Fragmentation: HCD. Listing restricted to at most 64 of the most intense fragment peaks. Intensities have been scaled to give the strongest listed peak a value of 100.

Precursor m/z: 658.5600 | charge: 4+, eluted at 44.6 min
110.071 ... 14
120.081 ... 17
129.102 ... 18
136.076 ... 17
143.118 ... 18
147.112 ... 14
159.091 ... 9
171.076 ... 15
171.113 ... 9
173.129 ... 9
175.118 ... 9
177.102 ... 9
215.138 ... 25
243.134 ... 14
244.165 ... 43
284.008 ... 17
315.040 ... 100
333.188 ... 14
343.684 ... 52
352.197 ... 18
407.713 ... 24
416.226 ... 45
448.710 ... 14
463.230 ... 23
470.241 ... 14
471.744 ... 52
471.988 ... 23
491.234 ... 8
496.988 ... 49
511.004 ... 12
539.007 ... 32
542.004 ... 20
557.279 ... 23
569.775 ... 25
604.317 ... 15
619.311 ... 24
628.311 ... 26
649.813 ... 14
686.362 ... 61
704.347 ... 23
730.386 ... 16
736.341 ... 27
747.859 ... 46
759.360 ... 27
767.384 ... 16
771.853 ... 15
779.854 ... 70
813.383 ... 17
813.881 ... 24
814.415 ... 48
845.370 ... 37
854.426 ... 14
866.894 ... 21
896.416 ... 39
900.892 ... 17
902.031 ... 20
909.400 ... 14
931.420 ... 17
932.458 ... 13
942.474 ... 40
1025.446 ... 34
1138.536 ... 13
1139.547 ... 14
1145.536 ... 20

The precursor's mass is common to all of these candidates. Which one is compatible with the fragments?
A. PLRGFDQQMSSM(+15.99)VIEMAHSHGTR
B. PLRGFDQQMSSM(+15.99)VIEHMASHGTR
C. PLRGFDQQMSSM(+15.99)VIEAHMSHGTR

Answer: B

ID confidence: 98%
Explained peaks: y1 (175.12), y3 (333.19), y4 (470.24), y5 (557.28), y6 (628.31), y7 (759.36), y8 (896.42), y8++ (448.71), y9 (1025.45), y10 (1138.54), y10++ (569.78), y11++ (619.31), y13++ (736.34), y13+++ (491.23), y14++ (779.85), y15++ (845.37), y16++ (909.40), b6 (686.36), b6++ (343.68), b7 (814.42), b7++ (407.71), b8 (942.47), b8++ (471.74), y13-CH4SO++ (704.35), y14-CH4SO++ (747.86), y15-CH4SO++ (813.38), y16-NH3++ (900.89), b8-NH3++ (463.23), int IE-CO (215.14), int IE (243.13), imm(H) (110.07), imm(F) (120.08), y15-CH4SO++ M+1 (813.88), y10 M+1 (1139.55)